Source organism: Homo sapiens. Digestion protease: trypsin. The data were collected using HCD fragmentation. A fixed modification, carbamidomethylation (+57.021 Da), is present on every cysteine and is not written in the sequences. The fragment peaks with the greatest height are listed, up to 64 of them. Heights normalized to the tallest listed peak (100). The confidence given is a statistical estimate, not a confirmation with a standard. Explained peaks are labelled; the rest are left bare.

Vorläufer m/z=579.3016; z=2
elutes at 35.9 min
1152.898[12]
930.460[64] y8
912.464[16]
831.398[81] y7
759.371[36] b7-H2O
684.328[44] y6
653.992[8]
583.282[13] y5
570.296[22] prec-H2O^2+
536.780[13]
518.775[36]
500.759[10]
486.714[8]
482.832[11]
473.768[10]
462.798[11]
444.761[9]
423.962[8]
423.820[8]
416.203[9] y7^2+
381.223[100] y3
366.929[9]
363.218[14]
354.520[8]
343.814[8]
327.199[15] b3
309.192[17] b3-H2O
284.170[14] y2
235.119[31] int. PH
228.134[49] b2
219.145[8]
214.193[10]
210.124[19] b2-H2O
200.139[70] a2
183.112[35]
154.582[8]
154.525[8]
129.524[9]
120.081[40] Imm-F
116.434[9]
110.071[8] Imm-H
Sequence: QVVFTSDPHK, 0.99
Modifications: none | Molecular formula: C52H80N14O16 | Cleavages seen: 6 of 9 | Protein: Cell surface hyaluronidase CEMIP2 (CEMIP2, Q9UHN6) | Position in protein: 1199-1208